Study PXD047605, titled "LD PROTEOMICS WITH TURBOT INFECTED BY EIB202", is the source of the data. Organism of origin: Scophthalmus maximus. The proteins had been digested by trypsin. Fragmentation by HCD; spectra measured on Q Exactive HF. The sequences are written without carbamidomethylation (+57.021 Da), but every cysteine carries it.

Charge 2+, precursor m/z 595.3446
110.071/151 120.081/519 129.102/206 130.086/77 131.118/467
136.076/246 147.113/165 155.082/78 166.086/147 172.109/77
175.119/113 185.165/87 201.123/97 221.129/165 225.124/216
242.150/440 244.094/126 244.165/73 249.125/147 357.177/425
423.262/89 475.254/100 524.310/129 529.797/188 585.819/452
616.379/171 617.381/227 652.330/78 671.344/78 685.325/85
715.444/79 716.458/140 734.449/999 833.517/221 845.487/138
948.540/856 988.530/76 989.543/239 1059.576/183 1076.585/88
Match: LQDVPLTYLK (0.99)
Modifications: none
Theoretical neutral mass: 1188.6754 Da
Error: -0.7 ppm
Bond coverage: 7 of 9
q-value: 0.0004
Residues whose order the peaks leave open: P5-L6, Y8-L9
Ion assignments: 129.102 is y1-H2O; 130.086 is y1-NH3; 136.076 is immonium Y; 147.113 is y1; 225.124 is b2-NH3; 242.150 is b2; 244.094 is internal QD; 357.177 is b3; 423.262 is y3; 475.254 is internal PLTY; 524.310 is y4; 529.797 is y9-H2O²⁺; 734.449 is y6; 833.517 is y7; 948.540 is y8; 1059.576 is y9-NH3; 1076.585 is y9